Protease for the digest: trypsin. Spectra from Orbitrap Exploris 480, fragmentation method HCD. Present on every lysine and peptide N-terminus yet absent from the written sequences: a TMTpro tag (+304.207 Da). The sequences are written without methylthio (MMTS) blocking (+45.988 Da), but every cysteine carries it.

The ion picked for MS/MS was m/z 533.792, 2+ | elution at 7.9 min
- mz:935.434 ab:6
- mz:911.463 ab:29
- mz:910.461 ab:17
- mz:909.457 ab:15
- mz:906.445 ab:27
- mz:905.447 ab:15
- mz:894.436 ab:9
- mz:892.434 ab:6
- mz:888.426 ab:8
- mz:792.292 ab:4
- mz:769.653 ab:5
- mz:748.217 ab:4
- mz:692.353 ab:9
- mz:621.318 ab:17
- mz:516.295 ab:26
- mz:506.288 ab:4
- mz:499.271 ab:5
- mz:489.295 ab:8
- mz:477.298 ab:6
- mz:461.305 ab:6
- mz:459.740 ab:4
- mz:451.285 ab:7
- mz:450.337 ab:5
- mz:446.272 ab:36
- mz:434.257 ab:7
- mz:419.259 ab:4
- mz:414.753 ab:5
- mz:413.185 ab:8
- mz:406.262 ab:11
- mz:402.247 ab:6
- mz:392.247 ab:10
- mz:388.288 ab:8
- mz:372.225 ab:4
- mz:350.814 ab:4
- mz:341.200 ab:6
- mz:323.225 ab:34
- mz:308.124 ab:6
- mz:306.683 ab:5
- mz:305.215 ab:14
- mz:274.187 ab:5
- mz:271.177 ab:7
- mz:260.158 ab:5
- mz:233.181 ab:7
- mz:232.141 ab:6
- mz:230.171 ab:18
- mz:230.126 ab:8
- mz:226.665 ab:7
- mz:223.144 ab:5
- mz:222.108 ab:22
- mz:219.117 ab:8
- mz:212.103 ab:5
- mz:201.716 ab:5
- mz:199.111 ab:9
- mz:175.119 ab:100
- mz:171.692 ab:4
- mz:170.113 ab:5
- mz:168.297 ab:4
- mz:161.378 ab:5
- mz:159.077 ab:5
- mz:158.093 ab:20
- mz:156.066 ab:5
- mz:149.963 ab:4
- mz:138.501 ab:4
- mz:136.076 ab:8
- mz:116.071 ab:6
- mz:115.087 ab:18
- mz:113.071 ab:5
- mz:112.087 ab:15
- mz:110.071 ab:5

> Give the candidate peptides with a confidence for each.
SNDATVR, confident

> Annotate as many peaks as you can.
y_1 (175.119), y_2 (274.187), y_4 (446.272), b_1 (392.247), b_2 (506.288), b_3 (621.318), b_4 (692.353), y_1-NH3 (158.093), immonium R-NH3 (112.087), whole tag (305.215)

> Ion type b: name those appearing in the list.
b1, b2, b3 and b4.

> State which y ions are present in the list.
y1, y2 and y4.

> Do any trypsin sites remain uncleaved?
None.